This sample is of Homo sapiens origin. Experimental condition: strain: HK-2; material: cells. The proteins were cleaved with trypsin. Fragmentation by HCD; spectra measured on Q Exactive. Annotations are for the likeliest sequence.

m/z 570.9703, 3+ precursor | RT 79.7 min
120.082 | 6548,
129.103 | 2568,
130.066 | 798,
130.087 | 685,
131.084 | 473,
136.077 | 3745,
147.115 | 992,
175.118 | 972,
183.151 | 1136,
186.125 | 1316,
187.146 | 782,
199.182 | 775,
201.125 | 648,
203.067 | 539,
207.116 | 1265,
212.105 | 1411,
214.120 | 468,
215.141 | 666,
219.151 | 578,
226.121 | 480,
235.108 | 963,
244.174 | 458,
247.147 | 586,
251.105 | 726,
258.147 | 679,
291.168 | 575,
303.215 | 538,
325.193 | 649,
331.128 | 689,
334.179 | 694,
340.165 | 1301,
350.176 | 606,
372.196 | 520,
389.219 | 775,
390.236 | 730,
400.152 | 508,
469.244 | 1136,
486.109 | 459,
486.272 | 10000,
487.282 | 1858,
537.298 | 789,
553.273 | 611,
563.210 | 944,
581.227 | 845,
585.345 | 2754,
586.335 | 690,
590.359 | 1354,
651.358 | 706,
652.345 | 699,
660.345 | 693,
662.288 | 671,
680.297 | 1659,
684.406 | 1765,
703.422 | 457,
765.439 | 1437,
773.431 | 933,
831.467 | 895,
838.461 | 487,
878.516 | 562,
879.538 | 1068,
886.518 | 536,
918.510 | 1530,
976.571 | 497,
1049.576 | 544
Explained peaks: 147.115 -> y1 +K | 389.219 -> y3 +NQ | 486.272 -> y4 +P | 585.345 -> y5 +V | 684.406 -> y6 +V | 831.467 -> y7 +F | 918.510 -> y8 +S | 203.067 -> b2 +SD | 331.128 -> b3 +Q | 581.227 -> b5 +SY | 680.297 -> b6 +V | 129.103 -> y1-H2O | 130.087 -> y1-NH3 | 258.147 -> y2-NH3 | 372.196 -> y3-NH3 | 469.244 -> y4-NH3 | 400.152 -> b4-H2O | 563.210 -> b5-H2O | 662.288 -> b6-H2O | 201.125 -> IS internal | 207.116 -> SF-CO internal | 212.105 -> PN internal | 219.151 -> FV-CO internal | 235.108 -> SF internal | 247.147 -> FV internal | 251.105 -> SY internal | 334.179 -> SFV internal | 340.165 -> PNQ internal | 350.176 -> SYV internal | 120.082 -> immonium F | 136.077 -> immonium Y
Potential peptides:
1. SDQSYVISFVVPNQK - 0.99
Mods: none | Chemical formula: C77H119N19O25 | Calculated mass: 1709.8625 Da | Precursor error: +15.5 ppm | Bond coverage: 11 of 14 | Protein match: Long-chain-fatty-acid--CoA ligase 4 (ACSL4, O60488) | Position in protein: 607-621 | Protein's organism: Homo sapiens | Precursor neutral mass: 1709.889 Da